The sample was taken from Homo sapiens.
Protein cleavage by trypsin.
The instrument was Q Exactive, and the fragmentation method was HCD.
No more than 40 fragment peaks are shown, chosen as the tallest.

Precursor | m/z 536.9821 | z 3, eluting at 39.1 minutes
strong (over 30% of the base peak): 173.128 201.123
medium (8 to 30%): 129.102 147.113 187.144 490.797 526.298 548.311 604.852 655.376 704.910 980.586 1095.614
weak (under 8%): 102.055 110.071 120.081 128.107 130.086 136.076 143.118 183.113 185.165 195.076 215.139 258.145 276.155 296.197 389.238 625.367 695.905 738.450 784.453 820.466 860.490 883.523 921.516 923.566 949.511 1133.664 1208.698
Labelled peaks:
147.113,y1
276.155,y2
389.238,y3
526.298,y4
625.367,y5
738.450,y6
923.566,y8
980.586,y9
490.797,y9²⁺
1095.614,y10
548.311,y10²⁺
1208.698,y11
604.852,y11²⁺
655.376,y12²⁺
704.910,y13²⁺
201.123,b2
129.102,y1-H2O
130.086,y1-NH3
258.145,y2-H2O
695.905,y13-H2O²⁺
183.113,b2-H2O
173.128,a2
187.144,TL-CO internal
215.139,TL internal
110.071,imm(H)
First choice: SIVTLDGGKLVHLQ[Deamidated]K
Conf.: high, 99%
Chemical formula: C72H125N19O22; Error: -0.1 ppm; Species: Homo sapiens; Neutral mass: 1607.924 Da; Order taken from the database: S1-I2, G8-K9